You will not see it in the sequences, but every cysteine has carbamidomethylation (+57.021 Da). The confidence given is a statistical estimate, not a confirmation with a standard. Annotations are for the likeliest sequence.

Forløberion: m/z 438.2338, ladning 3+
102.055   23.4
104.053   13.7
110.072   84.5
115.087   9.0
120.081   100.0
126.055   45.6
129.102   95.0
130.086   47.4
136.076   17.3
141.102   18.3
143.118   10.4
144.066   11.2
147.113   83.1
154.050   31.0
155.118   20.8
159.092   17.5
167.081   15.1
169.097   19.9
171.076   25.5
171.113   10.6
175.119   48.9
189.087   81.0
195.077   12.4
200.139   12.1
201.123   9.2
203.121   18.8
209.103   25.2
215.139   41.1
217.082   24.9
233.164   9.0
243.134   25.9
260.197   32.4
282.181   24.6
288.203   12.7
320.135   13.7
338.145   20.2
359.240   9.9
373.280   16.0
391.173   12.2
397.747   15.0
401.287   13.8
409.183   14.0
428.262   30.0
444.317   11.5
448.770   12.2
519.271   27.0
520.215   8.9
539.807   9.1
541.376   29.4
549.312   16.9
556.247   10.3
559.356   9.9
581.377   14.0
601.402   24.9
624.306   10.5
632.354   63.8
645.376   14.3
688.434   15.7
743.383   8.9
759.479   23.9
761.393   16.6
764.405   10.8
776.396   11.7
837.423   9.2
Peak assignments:
- y1 +K, 147.113
- y2 +L, 260.197
- y3 +L, 373.280
- y4 +A, 444.317
- y5 +P, 541.376
- y6 +F, 688.434
- y7 +A, 759.479
- y8^2 +H, 448.770
- b2 +SE, 217.082
- y1-18, 129.102
- y1-17, 130.086
- y10-18^2, 539.807
- a2, 189.087
- int(PAL), 282.181
- int(EAH-18), 320.135
- int(EAH), 338.145
- int(EAHA), 409.183
- immonium E, 102.055
- immonium H, 110.072
- immonium F, 120.081
Best hit: SEEAHAFPALLK, probability 0.99
Mods: none; Chemical formula: C60H93N15O18; Theoretical neutral mass: 1311.6823 Da; Share of listed intensity explained: 48%; Bonds covered: 9 of 11; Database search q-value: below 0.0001; Measured neutral mass: 1311.680 Da; Order taken from the database: S1-E2, E3-A4

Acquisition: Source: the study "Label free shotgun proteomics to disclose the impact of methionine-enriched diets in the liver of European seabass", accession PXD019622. The sample comes from Dicentrarchus labrax. Recorded for this sample: material: liver; time: 85 days of feeding. The sample was digested using trypsin. The instrument used was Q Exactive.